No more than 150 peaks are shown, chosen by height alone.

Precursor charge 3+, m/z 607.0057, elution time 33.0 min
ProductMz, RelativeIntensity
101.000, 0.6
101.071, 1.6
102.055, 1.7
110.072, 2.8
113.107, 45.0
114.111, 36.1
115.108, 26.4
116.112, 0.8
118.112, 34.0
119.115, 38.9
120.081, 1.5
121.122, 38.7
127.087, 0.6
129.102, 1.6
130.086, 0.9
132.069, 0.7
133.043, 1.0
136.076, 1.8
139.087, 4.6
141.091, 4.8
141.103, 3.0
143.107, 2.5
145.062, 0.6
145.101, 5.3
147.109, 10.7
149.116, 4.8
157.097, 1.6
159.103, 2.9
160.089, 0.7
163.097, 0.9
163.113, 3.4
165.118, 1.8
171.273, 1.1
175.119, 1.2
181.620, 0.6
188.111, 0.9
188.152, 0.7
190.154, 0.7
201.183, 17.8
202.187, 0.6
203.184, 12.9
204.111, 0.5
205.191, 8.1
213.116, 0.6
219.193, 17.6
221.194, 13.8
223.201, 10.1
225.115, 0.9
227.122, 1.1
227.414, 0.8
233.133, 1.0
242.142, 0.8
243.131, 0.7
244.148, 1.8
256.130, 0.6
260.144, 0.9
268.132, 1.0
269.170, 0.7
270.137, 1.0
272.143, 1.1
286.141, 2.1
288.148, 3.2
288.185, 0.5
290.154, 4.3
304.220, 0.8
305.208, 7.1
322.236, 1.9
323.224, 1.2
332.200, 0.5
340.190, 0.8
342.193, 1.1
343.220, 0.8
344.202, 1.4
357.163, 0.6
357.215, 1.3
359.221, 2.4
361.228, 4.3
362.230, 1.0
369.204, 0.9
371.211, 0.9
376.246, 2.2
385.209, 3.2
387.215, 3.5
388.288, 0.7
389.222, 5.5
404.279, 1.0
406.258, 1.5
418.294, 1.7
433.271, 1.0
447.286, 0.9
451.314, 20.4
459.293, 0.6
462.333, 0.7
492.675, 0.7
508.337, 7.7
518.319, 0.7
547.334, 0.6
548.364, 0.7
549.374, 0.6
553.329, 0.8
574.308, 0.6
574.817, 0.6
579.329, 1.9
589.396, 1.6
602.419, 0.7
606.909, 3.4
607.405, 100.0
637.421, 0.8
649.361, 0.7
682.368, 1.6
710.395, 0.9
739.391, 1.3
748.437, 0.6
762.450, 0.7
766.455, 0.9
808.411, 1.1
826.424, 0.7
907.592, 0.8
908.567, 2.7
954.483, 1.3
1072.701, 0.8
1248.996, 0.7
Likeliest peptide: [iTRAQ8plex]-TFEGSQVESVK[iTRAQ8plex]
Probability: 90%
Modified residues: an iTRAQ 8-plex tag on the N-terminus and an iTRAQ 8-plex tag on K11 | Elemental formula: C66[13C]14H131N19[15N]2O26 | Backbone bonds with an ion: 9 of 10 | Taxon: Capra hircus | Precursor neutral mass: 1817.995 Da | Residues whose order the peaks leave open: S9-V10
Peak annotations: imm Q 101.071, imm E 102.055, tag reporter 113.107, tag reporter 114.111, tag reporter 115.108, tag reporter 116.112, tag reporter 118.112, tag reporter 119.115, tag reporter 121.122, b1 406.258, y5(2+) 433.271, y1 451.314, b2 553.329, y3 637.421, b3 682.368, b4 739.391, y4-18 748.437, y4 766.455, b5-18 808.411, b5 826.424, b6 954.483

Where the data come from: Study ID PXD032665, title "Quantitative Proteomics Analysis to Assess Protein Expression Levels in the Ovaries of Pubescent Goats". Taxonomy: Capra hircus. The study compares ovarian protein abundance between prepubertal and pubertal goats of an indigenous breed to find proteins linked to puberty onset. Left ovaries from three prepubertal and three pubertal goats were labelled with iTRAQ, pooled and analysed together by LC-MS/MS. The sample: strain: Anhui white goat; material: ovary; itraq mix: prepubertal and pubertal ovaries. Digest: trypsin. Source instrument: Q Exactive HF.